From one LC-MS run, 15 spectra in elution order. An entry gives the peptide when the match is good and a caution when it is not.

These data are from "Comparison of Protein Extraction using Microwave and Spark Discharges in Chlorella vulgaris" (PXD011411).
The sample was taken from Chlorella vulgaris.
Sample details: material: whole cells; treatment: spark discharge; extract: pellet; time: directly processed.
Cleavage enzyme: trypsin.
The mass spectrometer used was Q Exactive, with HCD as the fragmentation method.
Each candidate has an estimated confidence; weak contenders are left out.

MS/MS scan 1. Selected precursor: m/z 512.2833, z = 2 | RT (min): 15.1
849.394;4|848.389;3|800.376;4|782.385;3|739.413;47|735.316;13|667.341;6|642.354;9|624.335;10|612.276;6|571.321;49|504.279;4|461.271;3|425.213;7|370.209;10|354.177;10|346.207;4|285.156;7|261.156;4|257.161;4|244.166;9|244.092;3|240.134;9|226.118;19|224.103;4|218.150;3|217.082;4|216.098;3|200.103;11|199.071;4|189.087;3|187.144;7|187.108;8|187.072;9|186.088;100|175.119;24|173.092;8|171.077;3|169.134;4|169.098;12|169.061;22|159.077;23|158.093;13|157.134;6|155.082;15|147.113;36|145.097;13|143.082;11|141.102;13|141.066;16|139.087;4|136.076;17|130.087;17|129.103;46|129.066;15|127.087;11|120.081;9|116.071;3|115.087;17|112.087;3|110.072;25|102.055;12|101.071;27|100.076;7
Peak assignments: 147.113 = y1, 218.150 = y2, 346.207 = y3, 571.321 = y5, 642.354 = y6, 739.413 = y7, 370.209 = y7 2+, 186.088 = b2, 285.156 = b3, 129.103 = y1-H2O, 130.087 = y1-NH3, 169.061 = b2-NH3, 158.093 = a2, 257.161 = a3, 354.177 = int. PQQ, 425.213 = int. APQQ, 101.071 = imm Q
Proposed peptide: ANVPAPQQAK
P(correct): 0.95
PTMs: none
Mass error: +1.1 ppm
Bond coverage: 7 of 9

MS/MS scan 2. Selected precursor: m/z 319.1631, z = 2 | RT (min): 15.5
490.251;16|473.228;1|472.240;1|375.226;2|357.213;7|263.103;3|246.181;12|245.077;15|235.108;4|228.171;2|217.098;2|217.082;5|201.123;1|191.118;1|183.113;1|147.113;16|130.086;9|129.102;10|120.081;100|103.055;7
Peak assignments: none
Proposed peptide: not identified

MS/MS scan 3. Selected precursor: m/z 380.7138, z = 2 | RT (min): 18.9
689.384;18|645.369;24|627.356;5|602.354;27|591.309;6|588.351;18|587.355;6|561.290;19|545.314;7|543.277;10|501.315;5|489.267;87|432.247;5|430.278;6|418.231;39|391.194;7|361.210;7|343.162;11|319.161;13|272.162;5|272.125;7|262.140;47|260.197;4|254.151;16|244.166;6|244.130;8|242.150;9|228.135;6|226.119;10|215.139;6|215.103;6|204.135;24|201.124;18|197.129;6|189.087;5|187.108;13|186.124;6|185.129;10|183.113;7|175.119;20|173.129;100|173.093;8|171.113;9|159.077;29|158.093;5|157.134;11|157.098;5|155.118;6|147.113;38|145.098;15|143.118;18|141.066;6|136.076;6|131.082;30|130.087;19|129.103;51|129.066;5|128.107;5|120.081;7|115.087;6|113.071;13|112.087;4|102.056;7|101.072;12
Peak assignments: 147.113 = y1, 262.140 = y2, 319.161 = y3, 432.247 = y4, 489.267 = y5, 201.124 = b2, 272.162 = b3, 129.103 = y1-H2O, 130.087 = y1-NH3, 244.130 = y2-H2O, 543.277 = y6-NH3, 183.113 = b2-H2O, 254.151 = b3-H2O, 173.129 = a2, 244.166 = a3, 228.135 = int. GIG, 242.150 = int. LAG, 343.162 = int. GIGD
Proposed peptide: SLAGIGDK
P(correct): 0.90
PTMs: none
Mass error: +0.5 ppm
Bond coverage: 6 of 7

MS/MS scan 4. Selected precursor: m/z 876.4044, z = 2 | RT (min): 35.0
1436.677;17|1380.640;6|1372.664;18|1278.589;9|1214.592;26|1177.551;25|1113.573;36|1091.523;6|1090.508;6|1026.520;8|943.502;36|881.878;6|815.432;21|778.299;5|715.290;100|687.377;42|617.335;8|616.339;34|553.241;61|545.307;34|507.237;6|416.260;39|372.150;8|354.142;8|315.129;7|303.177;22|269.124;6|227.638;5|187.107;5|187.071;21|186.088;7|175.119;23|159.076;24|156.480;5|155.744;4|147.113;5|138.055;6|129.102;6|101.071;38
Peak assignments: none
Proposed peptide: no peptide assigned

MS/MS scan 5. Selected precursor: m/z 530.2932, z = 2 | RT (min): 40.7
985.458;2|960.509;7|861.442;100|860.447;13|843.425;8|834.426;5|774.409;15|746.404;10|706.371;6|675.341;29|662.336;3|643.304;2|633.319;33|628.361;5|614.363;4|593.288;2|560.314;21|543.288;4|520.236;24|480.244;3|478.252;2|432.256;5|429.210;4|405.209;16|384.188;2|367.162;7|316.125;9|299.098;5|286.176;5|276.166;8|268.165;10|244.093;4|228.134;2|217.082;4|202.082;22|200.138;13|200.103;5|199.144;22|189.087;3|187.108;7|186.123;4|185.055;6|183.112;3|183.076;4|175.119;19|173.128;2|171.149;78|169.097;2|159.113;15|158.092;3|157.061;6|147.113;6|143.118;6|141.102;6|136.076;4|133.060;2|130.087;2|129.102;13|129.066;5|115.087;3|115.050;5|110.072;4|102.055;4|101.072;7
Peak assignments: 175.119 = y1, 432.256 = y4, 560.314 = y5, 675.341 = y6, 774.409 = y7, 861.442 = y8, 960.509 = y9, 199.144 = b2, 286.176 = b3, 158.092 = y1-NH3, 543.288 = y5-NH3, 843.425 = y8-H2O, 268.165 = b3-H2O, 171.149 = a2, 159.113 = int. VS-CO, 169.097 = int. VS-H2O, 187.108 = int. VS, 244.093 = int. DQ, 101.072 = imm Q
Proposed peptide: VVSVDQSGIR
P(correct): 0.99
PTMs: none
Mass error: -0.2 ppm
Bond coverage: 7 of 9
Probable second peptide in the scan: SNNLLDTER (2+), giving 202.082 = b2, 316.125 = b3, 405.209 = y3, 429.210 = b4, 520.236 = y4, 633.319 = y5, 746.404 = y6, 860.447 = y7

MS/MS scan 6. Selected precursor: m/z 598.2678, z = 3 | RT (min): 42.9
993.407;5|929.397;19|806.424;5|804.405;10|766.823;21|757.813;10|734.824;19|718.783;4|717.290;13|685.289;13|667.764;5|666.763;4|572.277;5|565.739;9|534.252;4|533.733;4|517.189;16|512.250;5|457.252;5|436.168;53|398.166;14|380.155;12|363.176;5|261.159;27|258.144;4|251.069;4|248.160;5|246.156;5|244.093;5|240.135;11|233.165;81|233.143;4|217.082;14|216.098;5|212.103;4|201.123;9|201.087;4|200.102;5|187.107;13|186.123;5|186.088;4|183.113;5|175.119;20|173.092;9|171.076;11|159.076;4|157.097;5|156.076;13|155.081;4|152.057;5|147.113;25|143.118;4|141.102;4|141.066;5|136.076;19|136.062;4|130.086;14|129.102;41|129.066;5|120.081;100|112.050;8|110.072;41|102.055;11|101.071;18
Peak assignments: 175.119 = y1, 993.407 = y9, 565.739 = y10 2+, 666.763 = y12 2+, 717.290 = y13 2+, 766.823 = y14 2+, 261.159 = b2, 457.252 = y4-CH4SO, 572.277 = y5-CH4SO, 533.733 = y10-CH4SO 2+, 685.289 = y13-CH4SO 2+, 734.824 = y14-CH4SO 2+, 757.813 = y14-H2O 2+, 233.165 = a2, 101.071 = imm Q, 110.072 = imm H, 120.081 = imm F
Proposed peptide: FIVTSDHGNADDM(ox)AQR
P(correct): 0.75

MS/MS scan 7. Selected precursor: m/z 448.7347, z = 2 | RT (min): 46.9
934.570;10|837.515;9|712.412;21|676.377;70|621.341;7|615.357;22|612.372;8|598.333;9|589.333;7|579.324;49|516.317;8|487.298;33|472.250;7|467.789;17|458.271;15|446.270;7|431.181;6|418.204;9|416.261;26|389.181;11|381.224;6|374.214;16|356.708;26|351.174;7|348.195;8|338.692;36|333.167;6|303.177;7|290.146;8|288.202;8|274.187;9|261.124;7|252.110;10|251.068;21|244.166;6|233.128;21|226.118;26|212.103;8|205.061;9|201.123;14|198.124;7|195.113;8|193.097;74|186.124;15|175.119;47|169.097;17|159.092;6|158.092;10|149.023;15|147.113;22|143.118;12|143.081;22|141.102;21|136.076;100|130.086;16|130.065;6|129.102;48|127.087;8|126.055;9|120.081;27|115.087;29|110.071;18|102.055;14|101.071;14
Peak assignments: 175.119 = y1, 288.202 = y2, 416.261 = y3, 579.324 = y4, 676.377 = y5, 338.692 = y5 2+, 158.092 = y1-NH3, 193.097 = a2, 290.146 = a3, 389.181 = int. PYQ, 101.071 = imm Q, 136.076 = imm Y
Proposed peptide: GYPYQIR
P(correct): 0.85
PTMs: none
Mass error: -0.4 ppm
Bond coverage: 5 of 6

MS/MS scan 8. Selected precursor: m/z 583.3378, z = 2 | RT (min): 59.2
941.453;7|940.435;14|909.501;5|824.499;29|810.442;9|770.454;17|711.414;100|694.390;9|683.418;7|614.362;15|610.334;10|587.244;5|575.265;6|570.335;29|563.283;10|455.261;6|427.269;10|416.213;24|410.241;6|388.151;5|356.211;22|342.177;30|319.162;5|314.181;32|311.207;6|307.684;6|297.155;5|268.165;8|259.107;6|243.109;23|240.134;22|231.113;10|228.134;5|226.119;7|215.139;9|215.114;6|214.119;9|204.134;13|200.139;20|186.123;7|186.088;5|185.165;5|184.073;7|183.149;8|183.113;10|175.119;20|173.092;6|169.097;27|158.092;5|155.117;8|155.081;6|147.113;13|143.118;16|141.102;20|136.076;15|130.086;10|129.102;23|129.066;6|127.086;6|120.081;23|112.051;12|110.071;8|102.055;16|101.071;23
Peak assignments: 175.119 = y1, 614.362 = y6, 307.684 = y6 2+, 711.414 = y7, 356.211 = y7 2+, 824.499 = y8, 129.066 = b2, 186.088 = b3, 243.109 = b4, 342.177 = b5, 455.261 = b6, 694.390 = y7-NH3, 101.071 = a2, 158.092 = a3, 215.114 = a4, 314.181 = a5, 427.269 = a6, 214.119 = int. GGV, 226.119 = int. PGA
Proposed peptide: GAGGVIPPGATLR
P(correct): 0.98
PTMs: none
Mass error: -0.4 ppm
Bond coverage: 7 of 12

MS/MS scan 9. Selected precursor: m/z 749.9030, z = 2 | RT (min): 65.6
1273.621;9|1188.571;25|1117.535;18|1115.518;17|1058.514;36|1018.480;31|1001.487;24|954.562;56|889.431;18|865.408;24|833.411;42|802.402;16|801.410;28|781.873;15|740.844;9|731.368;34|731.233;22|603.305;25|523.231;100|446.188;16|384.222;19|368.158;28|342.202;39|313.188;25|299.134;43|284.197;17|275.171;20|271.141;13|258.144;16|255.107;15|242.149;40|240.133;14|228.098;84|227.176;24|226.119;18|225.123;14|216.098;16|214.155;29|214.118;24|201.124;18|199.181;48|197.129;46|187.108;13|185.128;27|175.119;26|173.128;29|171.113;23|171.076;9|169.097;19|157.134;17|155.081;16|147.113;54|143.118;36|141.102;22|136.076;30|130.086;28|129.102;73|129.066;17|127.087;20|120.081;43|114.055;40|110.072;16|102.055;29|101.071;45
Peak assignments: 147.113 = y1, 275.171 = y3, 603.305 = y6, 1001.487 = y10, 1058.514 = y11, 227.176 = b2, 342.202 = b3, 129.102 = y1-H2O, 130.086 = y1-NH3, 201.124 = y2-NH3, 258.144 = y3-NH3, 199.181 = a2, 101.071 = imm Q, 102.055 = imm E
Proposed peptide: LLDVGGNNIAEQGAK
P(correct): 0.85
PTMs: none
Mass error: +8.5 ppm
Bond coverage: 7 of 14

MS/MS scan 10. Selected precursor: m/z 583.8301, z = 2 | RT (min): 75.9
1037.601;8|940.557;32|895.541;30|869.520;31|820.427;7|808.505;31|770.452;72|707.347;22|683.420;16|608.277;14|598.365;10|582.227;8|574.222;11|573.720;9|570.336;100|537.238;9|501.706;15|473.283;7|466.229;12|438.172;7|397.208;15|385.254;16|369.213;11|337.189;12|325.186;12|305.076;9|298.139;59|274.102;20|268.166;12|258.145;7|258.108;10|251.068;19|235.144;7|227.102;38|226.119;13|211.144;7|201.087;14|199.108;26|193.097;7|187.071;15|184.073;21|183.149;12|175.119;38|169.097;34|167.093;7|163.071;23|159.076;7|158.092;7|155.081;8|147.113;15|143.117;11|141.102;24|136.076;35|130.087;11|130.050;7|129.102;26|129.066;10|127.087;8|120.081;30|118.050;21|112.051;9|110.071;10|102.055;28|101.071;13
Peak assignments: none
Proposed peptide: unidentified

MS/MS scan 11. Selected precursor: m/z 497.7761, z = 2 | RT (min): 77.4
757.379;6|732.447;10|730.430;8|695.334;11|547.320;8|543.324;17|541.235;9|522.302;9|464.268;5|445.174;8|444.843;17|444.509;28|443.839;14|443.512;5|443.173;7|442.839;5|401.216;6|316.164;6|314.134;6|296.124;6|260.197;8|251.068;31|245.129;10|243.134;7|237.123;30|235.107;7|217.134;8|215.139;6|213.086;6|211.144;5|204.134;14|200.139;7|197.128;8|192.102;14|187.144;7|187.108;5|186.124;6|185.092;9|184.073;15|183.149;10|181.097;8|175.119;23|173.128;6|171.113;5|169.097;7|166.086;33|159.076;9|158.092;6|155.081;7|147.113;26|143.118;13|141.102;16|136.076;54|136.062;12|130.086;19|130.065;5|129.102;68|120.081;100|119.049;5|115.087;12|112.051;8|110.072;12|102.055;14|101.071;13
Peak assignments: 147.113 = y1, 260.197 = y2, 730.430 = y6, 129.102 = y1-H2O, 130.086 = y1-NH3, 237.123 = a2, 102.055 = imm E, 136.076 = imm Y
Proposed peptide: YTLEVELK
P(correct): 0.55

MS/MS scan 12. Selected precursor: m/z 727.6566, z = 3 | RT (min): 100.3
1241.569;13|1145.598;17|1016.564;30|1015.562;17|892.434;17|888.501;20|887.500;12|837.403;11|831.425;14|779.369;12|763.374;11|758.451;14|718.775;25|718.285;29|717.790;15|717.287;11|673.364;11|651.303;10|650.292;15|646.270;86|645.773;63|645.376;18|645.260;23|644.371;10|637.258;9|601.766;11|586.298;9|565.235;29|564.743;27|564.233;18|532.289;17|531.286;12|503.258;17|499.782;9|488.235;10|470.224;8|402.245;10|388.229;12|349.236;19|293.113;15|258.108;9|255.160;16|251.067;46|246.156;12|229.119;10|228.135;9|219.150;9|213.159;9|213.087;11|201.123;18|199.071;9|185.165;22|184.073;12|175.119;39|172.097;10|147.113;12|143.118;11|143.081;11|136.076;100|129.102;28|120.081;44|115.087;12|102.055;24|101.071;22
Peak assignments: 175.119 = y1, 246.156 = y2, 388.229 = y4, 503.258 = y5, 650.292 = y6, 763.374 = y7, 646.270 = y12-NH3 2+, 213.087 = b2-H2O, 102.055 = a1, 258.108 = int. DAA
Proposed peptide: ETDGIVEEASEEELM(ox)DAAAR
P(correct): 0.90
PTMs: oxidation on M15
Mass error: +2.4 ppm
Bond coverage: 6 of 19

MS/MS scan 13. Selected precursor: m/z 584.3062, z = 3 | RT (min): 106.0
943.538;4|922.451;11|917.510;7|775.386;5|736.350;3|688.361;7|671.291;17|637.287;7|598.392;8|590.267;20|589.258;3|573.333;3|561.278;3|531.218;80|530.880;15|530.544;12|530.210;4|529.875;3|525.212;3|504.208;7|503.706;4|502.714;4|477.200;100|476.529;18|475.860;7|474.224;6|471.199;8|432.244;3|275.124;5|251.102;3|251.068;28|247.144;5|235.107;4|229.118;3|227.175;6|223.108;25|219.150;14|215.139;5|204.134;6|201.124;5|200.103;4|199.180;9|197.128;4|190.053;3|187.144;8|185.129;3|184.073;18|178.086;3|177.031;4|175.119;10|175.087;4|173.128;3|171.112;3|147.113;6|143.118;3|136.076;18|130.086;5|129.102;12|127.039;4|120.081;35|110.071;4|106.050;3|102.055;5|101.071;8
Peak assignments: 147.113 = y1, 204.134 = y2, 573.333 = y6, 275.124 = b2, 474.224 = b4, 637.287 = b5, 736.350 = b6, 129.102 = y1-H2O, 130.086 = y1-NH3, 101.071 = imm Q, 110.071 = imm H, 136.076 = imm Y
Proposed peptide: HHQAYVTNLNGQIAGK
P(correct): 0.80

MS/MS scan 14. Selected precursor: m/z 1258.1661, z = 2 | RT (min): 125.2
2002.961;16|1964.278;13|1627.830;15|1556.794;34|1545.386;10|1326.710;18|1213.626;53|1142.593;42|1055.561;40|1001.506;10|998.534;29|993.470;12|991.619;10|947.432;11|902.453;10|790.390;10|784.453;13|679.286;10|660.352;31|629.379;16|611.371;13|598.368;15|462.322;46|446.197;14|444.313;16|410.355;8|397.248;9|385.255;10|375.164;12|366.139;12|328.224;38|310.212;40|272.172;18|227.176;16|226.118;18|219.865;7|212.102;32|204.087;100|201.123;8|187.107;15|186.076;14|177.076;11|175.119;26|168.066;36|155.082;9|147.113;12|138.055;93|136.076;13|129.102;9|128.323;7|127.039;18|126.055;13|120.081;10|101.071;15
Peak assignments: 147.113 = y1, 660.352 = y6, 998.534 = y9, 1055.561 = y10, 1142.593 = y11, 1213.626 = y12, 1326.710 = y13, 1556.794 = y15, 1627.830 = y16, 1001.506 = y19 2+, 227.176 = b2, 328.224 = b3, 611.371 = b6, 129.102 = y1-H2O, 310.212 = b3-H2O, 375.164 = int. PNY, 446.197 = int. PNYA, 101.071 = imm Q, 136.076 = imm Y
Proposed peptide: LLTVSPNYATEIASGPQLGVELDK
P(correct): 0.99
PTMs: none
Mass error: -1.6 ppm
Bond coverage: 13 of 23

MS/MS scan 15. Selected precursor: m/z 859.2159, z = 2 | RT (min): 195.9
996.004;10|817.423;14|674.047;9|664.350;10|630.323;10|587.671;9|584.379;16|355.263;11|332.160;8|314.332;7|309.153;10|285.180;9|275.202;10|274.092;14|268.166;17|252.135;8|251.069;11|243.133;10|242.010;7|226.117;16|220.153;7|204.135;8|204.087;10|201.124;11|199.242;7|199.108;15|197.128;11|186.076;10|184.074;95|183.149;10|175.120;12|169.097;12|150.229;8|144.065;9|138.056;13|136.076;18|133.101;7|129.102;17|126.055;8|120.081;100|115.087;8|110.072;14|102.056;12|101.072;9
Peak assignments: none
Proposed peptide: unknown